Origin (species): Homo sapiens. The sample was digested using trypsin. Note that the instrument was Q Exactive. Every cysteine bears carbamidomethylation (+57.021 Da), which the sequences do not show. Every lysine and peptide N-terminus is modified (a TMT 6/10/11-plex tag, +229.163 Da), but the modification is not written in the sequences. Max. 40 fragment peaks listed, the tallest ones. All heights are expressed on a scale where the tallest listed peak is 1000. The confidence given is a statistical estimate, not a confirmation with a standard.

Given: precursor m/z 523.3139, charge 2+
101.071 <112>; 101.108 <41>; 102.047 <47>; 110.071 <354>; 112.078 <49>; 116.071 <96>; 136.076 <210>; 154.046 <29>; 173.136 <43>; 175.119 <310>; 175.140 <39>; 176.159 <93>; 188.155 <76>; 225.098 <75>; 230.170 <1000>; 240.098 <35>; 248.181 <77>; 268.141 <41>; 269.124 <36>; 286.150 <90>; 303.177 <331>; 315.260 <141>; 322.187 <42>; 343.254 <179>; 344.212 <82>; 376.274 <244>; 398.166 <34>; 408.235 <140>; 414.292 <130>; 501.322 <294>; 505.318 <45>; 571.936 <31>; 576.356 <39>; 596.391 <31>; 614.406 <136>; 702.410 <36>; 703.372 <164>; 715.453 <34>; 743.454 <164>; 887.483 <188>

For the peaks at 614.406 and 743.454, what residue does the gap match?
Observed difference: 129.048. Matching residue: glutamate (E). Residue mass: 129.043.

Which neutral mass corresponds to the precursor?
1044.613 Da, from (m/z − 1.00728) × 2.

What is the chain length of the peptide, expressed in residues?
Length: 7 residues.

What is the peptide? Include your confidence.
#1 IASLEQR | very strong, 98%

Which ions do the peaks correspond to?
ion	m/z
Imm-Q	101.071
y1	175.119
whole tag	230.170
y2-NH3	286.150
y2	303.177
a1	315.260
b1	343.254
b2	414.292
b3	501.322
b4-H2O	596.391
b4	614.406
y6	703.372
a5	715.453
b5	743.454

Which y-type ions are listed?
y1, y2 and y6.

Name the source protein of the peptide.
Echinoderm microtubule-associated protein-like 1 (EML1, O00423), residues 38 to 44.

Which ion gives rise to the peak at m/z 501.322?
The ion b3 gives the peak at m/z 501.322; it corresponds to the first 3 residues (IAS), charge 1+.

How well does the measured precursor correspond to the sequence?
Theory gives m/z 523.3138; the error is then +0.2 ppm.